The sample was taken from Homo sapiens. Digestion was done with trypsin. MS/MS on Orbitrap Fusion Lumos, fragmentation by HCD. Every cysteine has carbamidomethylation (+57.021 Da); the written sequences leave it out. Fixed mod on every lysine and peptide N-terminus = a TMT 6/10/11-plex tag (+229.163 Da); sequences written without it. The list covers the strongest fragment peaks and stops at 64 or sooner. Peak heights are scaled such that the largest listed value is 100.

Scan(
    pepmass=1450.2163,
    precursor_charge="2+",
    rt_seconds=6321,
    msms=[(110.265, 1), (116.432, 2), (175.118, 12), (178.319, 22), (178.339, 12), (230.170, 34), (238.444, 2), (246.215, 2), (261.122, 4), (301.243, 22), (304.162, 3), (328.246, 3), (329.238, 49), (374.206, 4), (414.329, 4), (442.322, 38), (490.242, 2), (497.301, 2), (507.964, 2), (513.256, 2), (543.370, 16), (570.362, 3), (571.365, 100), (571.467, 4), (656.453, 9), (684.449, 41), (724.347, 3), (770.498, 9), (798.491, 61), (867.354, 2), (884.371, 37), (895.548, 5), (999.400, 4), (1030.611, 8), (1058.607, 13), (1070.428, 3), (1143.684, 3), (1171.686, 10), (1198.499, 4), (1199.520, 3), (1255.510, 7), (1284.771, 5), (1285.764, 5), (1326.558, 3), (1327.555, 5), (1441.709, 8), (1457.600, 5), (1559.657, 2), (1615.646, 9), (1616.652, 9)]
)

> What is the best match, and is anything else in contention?
1. VIEINPYLLGTMAGGAADCSFWER, probability 99%

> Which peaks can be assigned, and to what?
y1 = 175.118; whole tag = 230.170; int PY = 261.122; a1 = 301.243; y2 = 304.162; b1 = 329.238; int PYL = 374.206; a2 = 414.329; b2 = 442.322; y3 = 490.242; a3 = 543.370; b3 = 571.365; a4 = 656.453; b4 = 684.449; y5 = 724.347; a5 = 770.498; b5 = 798.491; y6-NH3 = 867.354; y6 = 884.371; b6 = 895.548; y7 = 999.400; a7 = 1030.611; b7 = 1058.607; y8 = 1070.428; b8 = 1171.686; y10 = 1198.499; y11 = 1255.510; b9 = 1284.771; b9 iso1 = 1285.764; y12 = 1326.558; y12 iso1 = 1327.555; precursor-NH3++ = 1441.709; y13 = 1457.600; y15 = 1615.646; y15 iso1 = 1616.652

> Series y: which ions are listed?
y1, y2, y3, y5, y6, y7, y8, y10, y11, y12, y13 and y15.

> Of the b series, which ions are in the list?
b1, b2, b3, b4, b5, b6, b7, b8 and b9.

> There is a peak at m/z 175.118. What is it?
The ion observed at m/z 175.118 is y1. It represents the last residue (R), charge 1+.